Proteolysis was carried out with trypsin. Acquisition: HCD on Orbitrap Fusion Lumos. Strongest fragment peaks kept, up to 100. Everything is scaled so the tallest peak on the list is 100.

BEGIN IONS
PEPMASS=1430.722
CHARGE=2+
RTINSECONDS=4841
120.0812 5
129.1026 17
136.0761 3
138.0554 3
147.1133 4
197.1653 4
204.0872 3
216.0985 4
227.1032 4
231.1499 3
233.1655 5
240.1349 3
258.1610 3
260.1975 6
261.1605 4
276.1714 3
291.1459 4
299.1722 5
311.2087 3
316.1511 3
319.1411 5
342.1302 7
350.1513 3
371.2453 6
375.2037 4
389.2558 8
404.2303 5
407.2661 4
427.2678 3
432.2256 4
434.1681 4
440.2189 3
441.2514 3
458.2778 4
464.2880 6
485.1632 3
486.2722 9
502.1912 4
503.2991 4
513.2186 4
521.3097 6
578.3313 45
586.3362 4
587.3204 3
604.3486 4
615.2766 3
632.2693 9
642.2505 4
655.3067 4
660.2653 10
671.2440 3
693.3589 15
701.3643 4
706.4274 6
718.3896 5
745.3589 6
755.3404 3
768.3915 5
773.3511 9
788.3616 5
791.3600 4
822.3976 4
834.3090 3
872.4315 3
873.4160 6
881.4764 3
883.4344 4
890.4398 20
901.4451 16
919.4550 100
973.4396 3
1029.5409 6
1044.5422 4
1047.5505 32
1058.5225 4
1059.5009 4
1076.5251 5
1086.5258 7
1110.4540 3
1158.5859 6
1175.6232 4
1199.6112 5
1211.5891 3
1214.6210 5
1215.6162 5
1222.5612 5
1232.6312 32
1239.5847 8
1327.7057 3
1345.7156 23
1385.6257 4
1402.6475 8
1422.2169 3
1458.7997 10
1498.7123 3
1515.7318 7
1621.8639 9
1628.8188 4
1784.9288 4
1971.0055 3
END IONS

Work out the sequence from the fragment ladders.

Since the precursor at m/z 1430.722 has charge 2+, its neutral mass is 2859.429 Da.

The y-ion series, read from the C-terminus, with a start of 19.018 (water plus a proton):
y1 147.1133: +128.0955 = K
y2 260.1975: +113.0842 = L/I
y3 407.2661: +147.0686 = F
y4 464.2880: +57.0219 = G
y5 521.3097: +57.0217 = G
y6 578.3313: +57.0216 = G
y7 693.3589: +115.0276 = D
y8 822.3976: +129.0387 = E
y9 919.4550: +97.0574 = P
y10 1047.5505: +128.0955 = K
y12 1232.6312: +185.0807 = maybe A + N, or G + Q; order not shown
y13 1345.7156: +113.0844 = L/I
y14 1458.7997: +113.0841 = L/I
y15 1621.8639: +163.0642 = Y
y16 1784.9288: +163.0649 = Y
y17 1971.0055: +186.0767 = W
Subtracting the last y ion from MH+: 889.43 = a gap (residues unknown)

From the N-terminus, the b series, with one proton (1.007) as its origin:
b2 276.1714: +275.1641 = maybe F + K; order not shown
b3 389.2558: +113.0844 = L/I
b4 503.2991: +114.0433 = N
b5 604.3486: +101.0495 = T
b6 718.3896: +114.0410 = N
b8 890.4398: +172.0502 = maybe D + G; order not shown
b9 1076.5251: +186.0853 = W
b10 1239.5847: +163.0596 = Y
b11 1402.6475: +163.0628 = Y
b12 1515.7318: +113.0843 = L/I
b13 1628.8188: +113.0870 = L/I

Sequence with mass gaps: <275.1641>LNTN<172.0502>WYYLL<185.0807>KPEDGGGFLK. Mass does not tell L from I, so L stands for either.

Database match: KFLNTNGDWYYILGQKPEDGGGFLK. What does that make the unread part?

Gap 275.1641 -> KF (275.163)
Gap 172.0502 -> GD (172.048)
Gap 185.0807 -> GQ (185.080)
Calculated mass 2859.423 Da; observed 2859.429 Da.

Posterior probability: 99%
Peak identities:
  147.1133 y1 +K
  260.1975 y2 +L
  407.2661 y3 +F
  464.2880 y4 +G
  521.3097 y5 +G
  578.3313 y6 +G
  693.3589 y7 +D
  822.3976 y8 +E
  919.4550 y9 +P
  1047.5505 y10 +K
  1232.6312 y12 +GQ
  1345.7156 y13 +L
  1458.7997 y14 +I
  1621.8639 y15 +Y
  1784.9288 y16 +Y
  1971.0055 y17 +W
  276.1714 b2 +KF
  389.2558 b3 +L
  503.2991 b4 +N
  604.3486 b5 +T
  718.3896 b6 +N
  890.4398 b8 +GD
  1076.5251 b9 +W
  1239.5847 b10 +Y
  1402.6475 b11 +Y
  1515.7318 b12 +I
  1628.8188 b13 +L
  129.1026 y1-18
  901.4451 y9-18
  1029.5409 y10-18
  1158.5859 y11-17
  1214.6210 y12-18
  1327.7057 y13-18
  258.1610 b2-18
  371.2453 b3-18
  486.2722 b4-17
  586.3362 b5-18
  587.3204 b5-17
  701.3643 b6-17
  872.4315 b8-18
  873.4160 b8-17
  1059.5009 b9-17
  1222.5612 b10-17
  1385.6257 b11-17
  1498.7123 b12-17
  1211.5891 a10
  1422.2169 precursor-17^2
  216.0985 int NT
  227.1032 int PE
  233.1655 int FL-28
  261.1605 int FL
  299.1722 int LGQ
  319.1411 int GGGF
  342.1302 int PED
  350.1513 int WY
  375.2037 int FLN
  427.2678 int LGQK
  440.2189 int YYI
  513.2186 int WYY
  120.0812 F immonium
  136.0761 Y immonium
  1215.6162 y12-18 iso1